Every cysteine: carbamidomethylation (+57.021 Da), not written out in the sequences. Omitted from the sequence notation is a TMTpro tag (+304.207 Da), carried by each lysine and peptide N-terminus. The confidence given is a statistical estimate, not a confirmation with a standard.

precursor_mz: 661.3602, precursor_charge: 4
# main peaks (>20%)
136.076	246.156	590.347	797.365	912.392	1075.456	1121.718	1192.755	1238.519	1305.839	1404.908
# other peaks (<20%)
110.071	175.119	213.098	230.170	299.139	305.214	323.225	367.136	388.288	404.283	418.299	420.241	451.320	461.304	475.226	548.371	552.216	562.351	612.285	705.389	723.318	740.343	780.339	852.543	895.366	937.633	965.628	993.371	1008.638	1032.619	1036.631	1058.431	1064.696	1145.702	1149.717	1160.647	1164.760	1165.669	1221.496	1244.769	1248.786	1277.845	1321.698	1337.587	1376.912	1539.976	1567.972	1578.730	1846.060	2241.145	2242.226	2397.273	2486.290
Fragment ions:
175.119: y1 +R
246.156: y2 +A
475.226: y4 +ND
612.285: y5 +H
740.343: y6 +Q
797.365: y7 +G
912.392: y8 +D
1075.456: y9 +Y
1238.519: y10 +Y
1337.587: y11 +V
1578.730: y14 +GAI
420.241: b1 +D
852.543: b2 +K
965.628: b3 +L
1064.696: b4 +V
1121.718: b5 +G
1192.755: b6 +A
1305.839: b7 +I
1404.908: b8 +V
1567.972: b9 +Y
1846.060: b11 +YD
2397.273: b16
723.318: y6-NH3
780.339: y7-NH3
895.366: y8-NH3
1058.431: y9-NH3
1221.496: y10-NH3
937.633: a3
1164.760: a6
1277.845: a7
1376.912: a8
1539.976: a9
367.136: int HND
110.071: Imm-H
136.076: Imm-Y
305.214: whole tag
Assignment: DKLVGAIVYYDGQHNDAR
Conf.: confident, 99%
Mods: only the fixed ones | Chemical formula: C105[13C]14H186N28[15N]4O35 | Theoretical neutral mass: 2641.4109 Da | From protein: Glycerol-3-phosphate dehydrogenase, mitochondrial (Gpd2, P35571) | Position in protein: 210-227 | Order not fixed by the main ion series: N15-D16

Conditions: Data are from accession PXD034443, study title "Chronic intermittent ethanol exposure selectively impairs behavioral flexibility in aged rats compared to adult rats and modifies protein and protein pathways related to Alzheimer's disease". The biological source of the sample is Rattus norvegicus. The peptides result from digestion with trypsin. MS used: Q Exactive HF.